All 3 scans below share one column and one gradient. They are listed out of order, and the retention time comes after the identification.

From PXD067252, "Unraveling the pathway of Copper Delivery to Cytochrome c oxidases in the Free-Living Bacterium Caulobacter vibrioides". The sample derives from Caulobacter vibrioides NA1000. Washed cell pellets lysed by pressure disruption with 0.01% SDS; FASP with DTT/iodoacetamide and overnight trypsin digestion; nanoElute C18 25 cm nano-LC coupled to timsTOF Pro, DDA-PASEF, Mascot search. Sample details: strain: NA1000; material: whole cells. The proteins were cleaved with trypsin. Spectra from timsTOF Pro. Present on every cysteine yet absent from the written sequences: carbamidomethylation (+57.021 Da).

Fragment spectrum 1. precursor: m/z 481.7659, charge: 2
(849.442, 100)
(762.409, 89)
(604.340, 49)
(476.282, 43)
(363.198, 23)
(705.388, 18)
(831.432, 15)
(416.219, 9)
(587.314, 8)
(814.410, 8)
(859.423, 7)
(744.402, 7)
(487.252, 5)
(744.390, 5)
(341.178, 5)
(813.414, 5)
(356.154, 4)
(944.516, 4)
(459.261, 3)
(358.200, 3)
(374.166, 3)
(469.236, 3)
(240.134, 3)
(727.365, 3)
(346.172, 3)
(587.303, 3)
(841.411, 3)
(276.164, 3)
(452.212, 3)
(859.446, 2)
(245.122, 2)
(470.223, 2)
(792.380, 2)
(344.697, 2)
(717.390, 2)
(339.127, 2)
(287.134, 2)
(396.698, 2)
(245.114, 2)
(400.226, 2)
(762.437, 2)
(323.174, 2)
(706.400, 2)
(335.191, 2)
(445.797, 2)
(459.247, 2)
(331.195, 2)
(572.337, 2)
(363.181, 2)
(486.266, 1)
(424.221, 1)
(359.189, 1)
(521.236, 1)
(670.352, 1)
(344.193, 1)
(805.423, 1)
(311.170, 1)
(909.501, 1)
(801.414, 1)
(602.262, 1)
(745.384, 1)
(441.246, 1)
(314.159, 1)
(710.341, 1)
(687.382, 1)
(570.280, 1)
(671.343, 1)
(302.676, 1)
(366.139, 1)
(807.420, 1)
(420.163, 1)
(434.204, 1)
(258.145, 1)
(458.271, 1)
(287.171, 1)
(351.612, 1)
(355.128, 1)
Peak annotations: {"y2": 276.164, "y3": 363.198, "y4": 476.282, "y5": 604.340, "y5^2": 302.676, "y6": 705.388, "y7": 762.409, "y8": 849.442, "b3": 258.145, "b4": 359.189, "b5": 487.252, "y3-NH3": 346.172, "y4-H2O": 458.271, "y4-NH3": 459.261, "y5-NH3": 587.314, "y6-H2O": 687.382, "y6-H2O^2": 344.193, "y7-H2O": 744.402, "y7-NH3": 745.384, "y8-H2O": 831.432, "y8-H2O^2": 416.219, "b3-H2O": 240.134, "b4-H2O": 341.178, "b5-H2O": 469.236, "b5-NH3": 470.223, "a4": 331.195, "internal GTQ": 287.134, "internal SGTQ": 374.166}
Top hit: LSGTQISTR
Reliability: firm
Alternative assignments: -
Recorded at 18.1 min

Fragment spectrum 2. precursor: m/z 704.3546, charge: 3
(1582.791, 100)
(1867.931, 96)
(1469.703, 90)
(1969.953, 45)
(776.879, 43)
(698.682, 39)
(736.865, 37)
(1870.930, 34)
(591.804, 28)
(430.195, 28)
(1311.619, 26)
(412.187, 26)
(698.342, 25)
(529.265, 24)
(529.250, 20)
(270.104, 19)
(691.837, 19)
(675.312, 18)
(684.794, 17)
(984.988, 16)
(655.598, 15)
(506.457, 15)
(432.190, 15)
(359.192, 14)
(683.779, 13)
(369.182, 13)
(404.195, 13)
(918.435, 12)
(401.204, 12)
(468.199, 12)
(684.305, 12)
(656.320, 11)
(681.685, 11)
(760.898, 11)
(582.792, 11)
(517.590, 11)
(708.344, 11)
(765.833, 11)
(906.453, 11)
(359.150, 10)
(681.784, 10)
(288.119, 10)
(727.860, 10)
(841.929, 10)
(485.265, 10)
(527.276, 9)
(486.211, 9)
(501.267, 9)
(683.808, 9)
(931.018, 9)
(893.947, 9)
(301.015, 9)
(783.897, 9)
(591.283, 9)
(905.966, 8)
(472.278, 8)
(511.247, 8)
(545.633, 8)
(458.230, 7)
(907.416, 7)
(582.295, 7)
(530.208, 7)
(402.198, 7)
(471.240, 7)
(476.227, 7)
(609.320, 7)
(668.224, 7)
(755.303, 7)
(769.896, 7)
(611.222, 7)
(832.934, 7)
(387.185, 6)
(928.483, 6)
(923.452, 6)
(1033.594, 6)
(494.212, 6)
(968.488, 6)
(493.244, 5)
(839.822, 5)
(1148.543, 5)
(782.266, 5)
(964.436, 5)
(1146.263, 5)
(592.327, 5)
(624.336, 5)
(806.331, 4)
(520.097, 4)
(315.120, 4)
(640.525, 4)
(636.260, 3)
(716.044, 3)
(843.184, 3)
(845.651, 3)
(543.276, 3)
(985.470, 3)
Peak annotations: {"y10^2": 527.276, "y11^2": 591.804, "y12": 1311.619, "y12^2": 656.320, "y13^2": 691.837, "y14": 1469.703, "y15": 1582.791, "y17^2": 905.966, "y18": 1867.931, "y19^2": 984.988, "b5": 430.195, "b6": 529.265, "y5-NH3": 609.320, "y9-NH3": 923.452, "y11-H2O^2": 582.792, "y16-NH3^2": 832.934, "b5-H2O": 412.187, "b6-H2O": 511.247, "b7-H2O": 624.336, "a5": 402.198, "a6": 501.267, "precursor-H2O^3": 698.342, "precursor-NH3^3": 698.682, "internal TGE": 288.119, "internal TGEV": 387.185, "internal ISAE": 401.204}
Top hit: AATGEVISAEELGGAETHGRR
Reliability: firm
Alternative assignments: -
Recorded at 27.1 min

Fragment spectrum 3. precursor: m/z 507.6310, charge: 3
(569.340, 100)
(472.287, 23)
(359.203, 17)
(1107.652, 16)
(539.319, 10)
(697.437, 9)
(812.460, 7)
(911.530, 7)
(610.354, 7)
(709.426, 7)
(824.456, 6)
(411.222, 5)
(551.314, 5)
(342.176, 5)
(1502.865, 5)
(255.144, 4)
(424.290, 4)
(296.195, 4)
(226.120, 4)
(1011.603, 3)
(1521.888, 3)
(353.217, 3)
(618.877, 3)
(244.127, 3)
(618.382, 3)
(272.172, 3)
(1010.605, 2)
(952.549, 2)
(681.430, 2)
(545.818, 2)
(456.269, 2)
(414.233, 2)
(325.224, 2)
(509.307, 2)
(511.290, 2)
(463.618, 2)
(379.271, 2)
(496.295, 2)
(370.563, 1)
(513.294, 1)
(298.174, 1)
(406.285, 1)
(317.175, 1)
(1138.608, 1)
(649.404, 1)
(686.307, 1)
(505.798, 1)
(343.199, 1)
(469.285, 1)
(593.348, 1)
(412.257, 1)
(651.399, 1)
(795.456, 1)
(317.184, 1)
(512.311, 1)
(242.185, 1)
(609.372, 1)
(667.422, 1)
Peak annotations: {"y2": 272.172, "y3": 359.203, "y4": 472.287, "y5": 569.340, "y6": 697.437, "y7": 812.460, "y8": 911.530, "y8^2": 456.269, "y9": 1010.605, "y9^2": 505.798, "y10": 1107.652, "y11^2": 618.382, "b4": 414.233, "b5": 511.290, "b6": 610.354, "b7": 709.426, "b8": 824.456, "b9": 952.549, "y2-NH3": 255.144, "y3-NH3": 342.176, "y10-NH3^2": 545.818, "y11-H2O^2": 609.372, "a7": 681.430, "internal LK": 242.185, "internal DK": 244.127, "internal PVV": 296.195, "internal PIS": 298.174, "internal KPV": 325.224, "internal VDK": 343.199, "internal PVVD": 411.222, "internal KPVV": 424.290, "internal PVVDK": 539.319}
Top hit: DGLKPVVDKPISPR
Reliability: firm
Alternative assignments: -
Recorded at 25.4 min